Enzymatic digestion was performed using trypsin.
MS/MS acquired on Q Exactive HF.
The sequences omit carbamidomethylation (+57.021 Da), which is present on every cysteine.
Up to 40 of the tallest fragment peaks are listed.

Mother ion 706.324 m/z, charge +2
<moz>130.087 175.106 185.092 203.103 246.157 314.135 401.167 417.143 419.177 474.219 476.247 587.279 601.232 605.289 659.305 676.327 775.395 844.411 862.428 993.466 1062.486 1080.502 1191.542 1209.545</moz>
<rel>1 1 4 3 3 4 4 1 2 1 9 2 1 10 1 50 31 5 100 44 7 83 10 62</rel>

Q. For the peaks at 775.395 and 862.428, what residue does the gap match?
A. The difference is 87.033, which corresponds to serine (S), residue mass 87.032.

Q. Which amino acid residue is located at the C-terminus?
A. Arginine (R).

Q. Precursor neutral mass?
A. 1410.633 Da, the result of (m/z minus 1.00728) times 2.

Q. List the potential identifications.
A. TTESMSVAETEAR
Match probability: 99%

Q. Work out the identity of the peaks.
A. 175.106 = a2 | 185.092 = b2-H2O | 203.103 = b2 | 246.157 = y2 | 314.135 = b3-H2O | 401.167 = b4-H2O | 419.177 = b4 | 476.247 = y4 | 587.279 = y5-H2O | 605.289 = y5 | 659.305 = y6-NH3 | 676.327 = y6 | 775.395 = y7 | 844.411 = y8-H2O | 862.428 = y8 | 993.466 = y9 | 1062.486 = y10-H2O | 1080.502 = y10 | 1191.542 = y11-H2O | 1209.545 = y11

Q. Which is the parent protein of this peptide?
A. Rhoptry kinase family protein ROP42 (Incomplete catalytic triad) (BN1205_038540, A0A0F7URY1, Toxoplasma gondii), residues 295 to 307; it is shared, with other genes numbering 3.

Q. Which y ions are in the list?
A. y2, y4, y5, y6, y7, y8, y9, y10 and y11.